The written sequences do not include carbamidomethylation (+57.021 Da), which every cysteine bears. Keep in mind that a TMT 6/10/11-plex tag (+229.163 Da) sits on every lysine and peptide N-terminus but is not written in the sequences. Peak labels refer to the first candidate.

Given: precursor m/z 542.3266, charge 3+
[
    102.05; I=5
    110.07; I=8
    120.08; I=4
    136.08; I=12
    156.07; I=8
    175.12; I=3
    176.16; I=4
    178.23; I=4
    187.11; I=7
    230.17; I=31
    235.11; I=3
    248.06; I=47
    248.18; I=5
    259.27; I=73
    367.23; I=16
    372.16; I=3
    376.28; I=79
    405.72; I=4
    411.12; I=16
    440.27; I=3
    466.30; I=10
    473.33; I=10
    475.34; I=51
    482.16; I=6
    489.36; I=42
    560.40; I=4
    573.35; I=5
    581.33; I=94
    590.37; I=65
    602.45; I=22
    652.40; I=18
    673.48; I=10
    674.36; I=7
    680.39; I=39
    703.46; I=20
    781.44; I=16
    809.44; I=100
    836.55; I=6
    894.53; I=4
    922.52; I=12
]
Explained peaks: 376.28: y1; 475.34: y2; 590.37: y3; 703.46: y4; 367.23: b1; 466.30: b2; 581.33: b3; 680.39: b4; 809.44: b5; 922.52: b6; 573.35: y3-NH3; 652.40: a4; 781.44: a5; 894.53: a6; 102.05: imm. E; 110.07: imm. H; 230.17: whole tag
Ranked matches: {"HVDVEIIN[Deamidated]VK": "tentative", "HVDVEILN[Deamidated]VK": "tentative"}
These differ only by I and L, which have the same mass.

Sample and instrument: Derived from Bacillus subtilis PY79. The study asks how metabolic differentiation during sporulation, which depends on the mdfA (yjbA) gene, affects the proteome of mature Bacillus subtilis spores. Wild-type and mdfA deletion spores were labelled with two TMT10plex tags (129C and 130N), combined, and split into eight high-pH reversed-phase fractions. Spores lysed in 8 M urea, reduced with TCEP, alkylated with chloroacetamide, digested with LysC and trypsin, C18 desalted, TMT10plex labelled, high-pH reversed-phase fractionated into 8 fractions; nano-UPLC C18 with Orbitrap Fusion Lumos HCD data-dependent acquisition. Conditions of this sample: strain: PY79; material: mature spores; extract: high pH reversed-phase peptide fraction; fraction: 2. The enzyme used for digestion was trypsin.